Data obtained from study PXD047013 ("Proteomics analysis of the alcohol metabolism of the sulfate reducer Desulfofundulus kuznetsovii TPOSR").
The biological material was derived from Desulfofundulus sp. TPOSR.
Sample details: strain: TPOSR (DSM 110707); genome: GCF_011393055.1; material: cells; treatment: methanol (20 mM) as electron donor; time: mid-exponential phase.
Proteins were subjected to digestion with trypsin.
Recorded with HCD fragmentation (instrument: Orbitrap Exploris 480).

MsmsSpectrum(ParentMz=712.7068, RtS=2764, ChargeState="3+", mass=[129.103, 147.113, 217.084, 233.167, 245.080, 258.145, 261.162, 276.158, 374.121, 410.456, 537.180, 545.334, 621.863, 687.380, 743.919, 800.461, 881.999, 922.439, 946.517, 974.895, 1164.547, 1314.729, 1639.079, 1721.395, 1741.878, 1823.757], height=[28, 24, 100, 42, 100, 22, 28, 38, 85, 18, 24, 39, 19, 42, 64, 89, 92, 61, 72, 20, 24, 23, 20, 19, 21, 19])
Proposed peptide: DEEYLIMREADILGVIEK (confidence 0.99)
PTMs: none
Molecular formula: C94H154N22O32S
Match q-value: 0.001
Observed mass: 2135.099 Da
Stretches of unproven order: D1-E2, R8-L13, G14-I16
Peaks accounted for:
129.103 → y1-H2O
147.113 → y1
217.084 → a2
245.080 → b2
258.145 → y2-H2O
276.158 → y2
374.121 → b3
537.180 → b4
545.334 → y5
621.863 → y11^2
687.380 → y12^2
743.919 → y13^2
800.461 → y14^2
881.999 → y15^2
946.517 → y16^2